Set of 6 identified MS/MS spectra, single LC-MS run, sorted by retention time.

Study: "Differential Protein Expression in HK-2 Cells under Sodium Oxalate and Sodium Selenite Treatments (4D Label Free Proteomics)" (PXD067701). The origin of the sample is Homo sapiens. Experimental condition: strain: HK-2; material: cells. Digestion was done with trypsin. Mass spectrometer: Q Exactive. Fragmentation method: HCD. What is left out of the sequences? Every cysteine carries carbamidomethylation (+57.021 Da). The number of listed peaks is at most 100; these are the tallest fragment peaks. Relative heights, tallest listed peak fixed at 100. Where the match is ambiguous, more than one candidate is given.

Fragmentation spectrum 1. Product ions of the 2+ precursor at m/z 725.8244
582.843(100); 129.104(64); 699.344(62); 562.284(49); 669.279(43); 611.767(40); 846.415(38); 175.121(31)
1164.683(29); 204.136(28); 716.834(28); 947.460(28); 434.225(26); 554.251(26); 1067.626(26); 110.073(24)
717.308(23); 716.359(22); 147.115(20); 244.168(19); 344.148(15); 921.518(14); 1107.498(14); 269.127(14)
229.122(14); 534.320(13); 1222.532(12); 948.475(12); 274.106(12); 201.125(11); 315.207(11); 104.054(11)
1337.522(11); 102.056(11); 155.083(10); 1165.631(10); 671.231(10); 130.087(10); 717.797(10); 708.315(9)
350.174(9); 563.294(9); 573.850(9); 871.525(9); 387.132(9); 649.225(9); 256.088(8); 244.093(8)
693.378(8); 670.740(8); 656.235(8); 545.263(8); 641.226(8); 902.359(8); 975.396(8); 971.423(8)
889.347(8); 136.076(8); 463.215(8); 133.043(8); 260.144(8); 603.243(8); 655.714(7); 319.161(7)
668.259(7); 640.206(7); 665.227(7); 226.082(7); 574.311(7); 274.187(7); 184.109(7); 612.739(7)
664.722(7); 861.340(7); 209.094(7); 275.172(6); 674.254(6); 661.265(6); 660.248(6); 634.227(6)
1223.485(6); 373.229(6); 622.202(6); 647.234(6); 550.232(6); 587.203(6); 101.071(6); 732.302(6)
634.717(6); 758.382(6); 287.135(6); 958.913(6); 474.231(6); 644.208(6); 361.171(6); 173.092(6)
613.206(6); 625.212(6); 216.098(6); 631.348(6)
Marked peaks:
imm Q 101.07
imm H 110.07
imm C(cam) 133.04
y1 175.12
a2 201.13
b2 229.12
y2 274.19
b3 344.15
y5(2+) 350.17
y3 434.23
y7(2+) 474.23
y4-NH3 545.26
y8(2+) 554.25
y4 562.28
y9-NH3(2+) 603.24
y9(2+) 611.77
y10(2+) 669.28
y5 699.34
precursor-NH3(2+) 717.31
y6 846.42
b7 889.35
y7 947.46
y8 1107.50
y9 1222.53
Top candidate: IDDCTFHQCVR
Certainty: 99%
Alternatives: none
Molecular formula: C59H91N19O20S2; Calculated mass: 1449.6129 Da; Backbone bonds with an ion: 10 of 10; Cleavage: one end was not made by the enzyme; Residues the ladder does not order: none

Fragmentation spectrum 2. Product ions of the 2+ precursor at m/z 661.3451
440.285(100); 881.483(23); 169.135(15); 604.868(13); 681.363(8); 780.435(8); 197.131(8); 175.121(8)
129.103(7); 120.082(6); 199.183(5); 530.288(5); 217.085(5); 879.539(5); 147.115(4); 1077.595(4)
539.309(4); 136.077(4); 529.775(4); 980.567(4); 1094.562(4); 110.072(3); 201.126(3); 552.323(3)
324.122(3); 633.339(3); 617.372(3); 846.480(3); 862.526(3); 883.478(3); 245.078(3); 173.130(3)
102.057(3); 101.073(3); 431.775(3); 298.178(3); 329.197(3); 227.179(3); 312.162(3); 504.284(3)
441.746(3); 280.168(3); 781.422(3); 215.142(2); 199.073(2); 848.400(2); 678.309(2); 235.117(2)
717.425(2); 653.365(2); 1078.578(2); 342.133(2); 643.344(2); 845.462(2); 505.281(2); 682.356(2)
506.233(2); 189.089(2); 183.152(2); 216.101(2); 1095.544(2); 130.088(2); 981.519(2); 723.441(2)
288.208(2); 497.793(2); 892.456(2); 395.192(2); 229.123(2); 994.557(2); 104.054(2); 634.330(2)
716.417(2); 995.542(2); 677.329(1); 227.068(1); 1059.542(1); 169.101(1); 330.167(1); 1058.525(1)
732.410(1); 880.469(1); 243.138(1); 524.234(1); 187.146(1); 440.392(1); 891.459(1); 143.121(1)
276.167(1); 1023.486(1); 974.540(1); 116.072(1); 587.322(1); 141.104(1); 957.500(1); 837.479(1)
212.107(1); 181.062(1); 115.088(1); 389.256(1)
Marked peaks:
a1 102.06
imm Y 136.08
y1 175.12
a2 217.09
b2-H2O 227.07
b2 245.08
y2 276.17
internal-PVT-H2O 280.17
internal-PVT 298.18
b3-H2O 324.12
internal-TVE 330.17
b3 342.13
y3 389.26
b5-H2O 524.23
y9(2+) 539.31
y4 552.32
y5 681.36
y6 780.44
y7 881.48
y8 980.57
y9 1077.60
Top candidate: EDPVTVEYITR
Certainty: 99%
Alternatives: none
Molecular formula: C58H92N14O21; Calculated mass: 1320.6561 Da; Backbone bonds with an ion: 9 of 10; Cleavage: one end was not made by the enzyme; Residues the ladder does not order: E1-D2

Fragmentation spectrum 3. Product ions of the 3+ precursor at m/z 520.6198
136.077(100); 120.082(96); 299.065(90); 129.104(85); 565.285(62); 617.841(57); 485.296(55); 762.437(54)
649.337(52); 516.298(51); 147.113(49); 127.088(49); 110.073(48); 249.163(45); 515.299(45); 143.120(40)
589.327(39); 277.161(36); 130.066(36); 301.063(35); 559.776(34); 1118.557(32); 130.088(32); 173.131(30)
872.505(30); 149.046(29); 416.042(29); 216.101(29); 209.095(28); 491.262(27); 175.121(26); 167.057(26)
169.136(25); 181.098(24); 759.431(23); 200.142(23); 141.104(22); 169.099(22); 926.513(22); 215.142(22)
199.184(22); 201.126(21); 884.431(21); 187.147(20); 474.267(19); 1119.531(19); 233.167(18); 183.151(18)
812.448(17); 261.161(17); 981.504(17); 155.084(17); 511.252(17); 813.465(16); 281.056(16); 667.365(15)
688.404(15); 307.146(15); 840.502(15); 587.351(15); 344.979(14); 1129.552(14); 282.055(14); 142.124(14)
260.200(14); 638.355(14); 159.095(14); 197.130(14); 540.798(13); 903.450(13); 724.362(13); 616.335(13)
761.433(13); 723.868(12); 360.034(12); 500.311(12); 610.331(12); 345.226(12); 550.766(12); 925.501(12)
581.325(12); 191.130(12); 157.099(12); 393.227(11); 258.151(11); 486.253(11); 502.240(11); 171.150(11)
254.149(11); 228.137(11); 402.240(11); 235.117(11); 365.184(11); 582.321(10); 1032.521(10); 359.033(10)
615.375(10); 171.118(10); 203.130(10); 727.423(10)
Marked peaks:
imm F 120.08
y1 175.12
b2-H2O 209.10
b4-H2O 365.18
y8(2+) 491.26
y9(2+) 540.80
y10(2+) 589.33
y11(2+) 617.84
y5 649.34
y12(2+) 667.37
y6-H2O 759.43
y8 981.50
Top candidate: EPVGPVGFKPETFR
Certainty: 95%
Alternatives: none
Molecular formula: C73H110N18O20; Calculated mass: 1558.8144 Da; Backbone bonds with an ion: 7 of 13; Cleavage: one end was not made by the enzyme; Residues the ladder does not order: E1-P2, G7-K9, P10-F13

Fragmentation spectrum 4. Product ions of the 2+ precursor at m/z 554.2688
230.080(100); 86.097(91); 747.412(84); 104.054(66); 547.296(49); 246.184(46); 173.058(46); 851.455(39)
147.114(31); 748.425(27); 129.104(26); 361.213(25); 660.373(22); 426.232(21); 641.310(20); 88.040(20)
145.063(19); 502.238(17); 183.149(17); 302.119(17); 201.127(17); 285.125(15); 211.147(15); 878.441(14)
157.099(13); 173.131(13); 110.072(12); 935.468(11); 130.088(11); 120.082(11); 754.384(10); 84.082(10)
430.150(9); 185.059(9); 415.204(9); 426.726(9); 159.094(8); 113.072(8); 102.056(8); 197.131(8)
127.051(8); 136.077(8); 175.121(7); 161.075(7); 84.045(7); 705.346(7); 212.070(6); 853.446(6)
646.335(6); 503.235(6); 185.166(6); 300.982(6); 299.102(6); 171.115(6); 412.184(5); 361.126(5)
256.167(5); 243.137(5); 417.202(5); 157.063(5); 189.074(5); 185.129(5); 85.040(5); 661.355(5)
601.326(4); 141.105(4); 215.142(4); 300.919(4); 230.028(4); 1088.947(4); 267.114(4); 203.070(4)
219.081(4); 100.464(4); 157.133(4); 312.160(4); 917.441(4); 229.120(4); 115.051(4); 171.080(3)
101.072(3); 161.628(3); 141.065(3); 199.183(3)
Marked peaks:
imm K-NH3 84.08
imm L/I 86.10
a1 88.04
imm M 104.05
internal-GG 115.05
y1-H2O 129.10
y1-NH3 130.09
a2 145.06
y1 147.11
imm W 159.09
b2 173.06
internal-SI-CO 173.13
internal-SI 201.13
b3-H2O 212.07
internal-MS 219.08
b3 230.08
y2 246.18
internal-WD 302.12
b4 361.13
y3 361.21
internal-IWD 415.20
b5-H2O 430.15
internal-SIWD 502.24
y4 547.30
y5 660.37
y6 747.41
y8 935.47
Top candidate: DGGMSIWDVK
Certainty: 99%
Alternatives: none
Molecular formula: C48H74N12O16S; Calculated mass: 1106.5066 Da; Backbone bonds with an ion: 8 of 9; Cleavage: one end was not made by the enzyme; Residues the ladder does not order: D1-G2

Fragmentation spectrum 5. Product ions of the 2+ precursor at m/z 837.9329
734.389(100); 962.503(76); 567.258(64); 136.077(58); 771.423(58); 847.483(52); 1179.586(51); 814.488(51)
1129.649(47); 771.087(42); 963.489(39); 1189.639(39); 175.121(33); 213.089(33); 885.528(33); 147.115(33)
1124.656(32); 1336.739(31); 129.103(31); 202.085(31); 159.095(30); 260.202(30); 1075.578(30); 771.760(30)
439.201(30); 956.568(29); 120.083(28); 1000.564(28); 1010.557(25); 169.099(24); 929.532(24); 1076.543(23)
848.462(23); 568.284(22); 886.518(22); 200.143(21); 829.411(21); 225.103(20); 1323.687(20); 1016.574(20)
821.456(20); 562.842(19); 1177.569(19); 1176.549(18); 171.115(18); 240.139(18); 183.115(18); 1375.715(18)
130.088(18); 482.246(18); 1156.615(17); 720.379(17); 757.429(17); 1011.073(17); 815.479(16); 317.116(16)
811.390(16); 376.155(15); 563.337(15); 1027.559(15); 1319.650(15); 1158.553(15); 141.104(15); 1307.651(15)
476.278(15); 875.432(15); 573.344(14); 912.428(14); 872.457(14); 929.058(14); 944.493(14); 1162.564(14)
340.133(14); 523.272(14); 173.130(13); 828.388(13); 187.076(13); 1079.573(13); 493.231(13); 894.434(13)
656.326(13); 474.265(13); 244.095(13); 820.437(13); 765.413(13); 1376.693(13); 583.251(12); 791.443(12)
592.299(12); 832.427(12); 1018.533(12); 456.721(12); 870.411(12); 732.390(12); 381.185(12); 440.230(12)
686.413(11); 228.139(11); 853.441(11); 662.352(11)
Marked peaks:
imm Y 136.08
b2 171.12
y1 175.12
internal-GEG 244.10
y4 474.27
b6-NH3 583.25
y6 734.39
b8 828.39
precursor-NH3(2+) 829.41
y7 847.48
y8-H2O 944.49
y8 962.50
y9 1075.58
y10 1189.64
y12 1375.72
Top candidate: IGEGENLDLPYGLER
Certainty: 99%
Alternatives: none
Molecular formula: C73H115N19O26; Calculated mass: 1673.8261 Da; Backbone bonds with an ion: 9 of 14; Cleavage: one end was not made by the enzyme; Residues the ladder does not order: I1-G2, G4-E5, P10-Y11, G12-E14

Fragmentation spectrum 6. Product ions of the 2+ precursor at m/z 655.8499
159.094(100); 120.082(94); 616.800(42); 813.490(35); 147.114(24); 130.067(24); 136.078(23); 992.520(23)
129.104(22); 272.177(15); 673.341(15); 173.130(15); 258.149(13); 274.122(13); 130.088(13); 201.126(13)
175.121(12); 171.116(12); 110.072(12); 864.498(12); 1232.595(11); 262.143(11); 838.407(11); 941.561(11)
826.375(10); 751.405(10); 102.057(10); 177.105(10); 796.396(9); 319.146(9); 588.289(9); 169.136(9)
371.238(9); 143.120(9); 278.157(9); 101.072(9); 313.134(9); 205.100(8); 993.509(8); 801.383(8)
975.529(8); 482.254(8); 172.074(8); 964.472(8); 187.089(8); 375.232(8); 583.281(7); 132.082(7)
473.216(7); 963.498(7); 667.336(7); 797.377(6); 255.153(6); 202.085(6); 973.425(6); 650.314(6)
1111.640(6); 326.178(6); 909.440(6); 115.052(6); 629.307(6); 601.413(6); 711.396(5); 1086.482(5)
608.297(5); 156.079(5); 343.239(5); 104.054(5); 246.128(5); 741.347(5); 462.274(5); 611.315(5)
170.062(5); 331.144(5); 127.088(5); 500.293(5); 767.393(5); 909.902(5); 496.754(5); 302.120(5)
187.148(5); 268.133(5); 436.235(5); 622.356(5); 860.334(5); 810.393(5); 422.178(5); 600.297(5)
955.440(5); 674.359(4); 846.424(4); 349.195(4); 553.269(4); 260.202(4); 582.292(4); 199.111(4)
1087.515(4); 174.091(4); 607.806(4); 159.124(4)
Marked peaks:
imm Q 101.07
imm E 102.06
imm F 120.08
y1-H2O 129.10
y1-NH3 130.09
y1 147.11
b2 172.07
y2 260.20
b3-NH3 302.12
b3 319.15
y3-H2O 343.24
y5 622.36
y6 751.41
y7 864.50
y8-NH3 975.53
Top candidate: NGFQLENFTLK
Certainty: 95%
Alternatives: none
Molecular formula: C60H91N15O18; Calculated mass: 1309.6667 Da; Backbone bonds with an ion: 7 of 10; Cleavage: one end was not made by the enzyme; Residues the ladder does not order: N1-G2, N7-T9